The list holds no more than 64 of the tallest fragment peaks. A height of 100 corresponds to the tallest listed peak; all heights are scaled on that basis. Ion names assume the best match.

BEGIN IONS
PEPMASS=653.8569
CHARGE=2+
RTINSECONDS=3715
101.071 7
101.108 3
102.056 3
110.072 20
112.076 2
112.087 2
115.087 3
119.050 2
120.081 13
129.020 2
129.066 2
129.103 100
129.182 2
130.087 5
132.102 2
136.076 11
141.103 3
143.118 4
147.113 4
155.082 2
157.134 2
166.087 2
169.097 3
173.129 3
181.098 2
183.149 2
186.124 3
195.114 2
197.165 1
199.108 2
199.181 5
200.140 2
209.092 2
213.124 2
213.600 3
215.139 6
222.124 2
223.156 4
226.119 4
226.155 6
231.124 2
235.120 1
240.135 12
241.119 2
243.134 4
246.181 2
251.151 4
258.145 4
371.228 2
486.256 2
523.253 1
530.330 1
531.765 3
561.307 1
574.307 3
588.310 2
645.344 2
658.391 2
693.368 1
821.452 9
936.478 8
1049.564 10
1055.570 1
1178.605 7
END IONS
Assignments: y1+ +L = 132.102; y4+ +REL = 530.330; y5+ +Q = 658.391; y6+ +Y = 821.452; y7+ +D = 936.478; y8+ +I = 1049.564; y9+ +E = 1178.605; b2+ +KE = 258.145; b3+ +I = 371.228; b4+ +D = 486.256; b8++ = 531.765; b9++ +L = 588.310; b2-H2O+ = 240.135; b2-NH3+ = 241.119; b8-NH3++ = 523.253; a1+ = 101.108; parent-NH3++ = 645.344; imm(Q) = 101.071; imm(E) = 102.056; imm(R-NH3) = 112.087; imm(Y) = 136.076
Sequence: KEIDYQRELL
Match confidence: high, 99%
PTMs: none; Theoretical neutral mass: 1305.6929 Da; Intensity explained: 28%; Bonds covered: 8 of 9; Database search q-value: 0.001; Protein's organism: Homo sapiens

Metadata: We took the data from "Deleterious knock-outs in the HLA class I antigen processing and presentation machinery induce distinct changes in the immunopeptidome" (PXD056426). The sample was taken from Homo sapiens. Recorded for this sample: strain: HAP1; material: cultured cells; extract: HLA class I immunopeptides (W6/32 immunoprecipitation). The peptides under study were measured in the absence of a protease digestion step. Data were collected with HCD fragmentation on Q Exactive HF.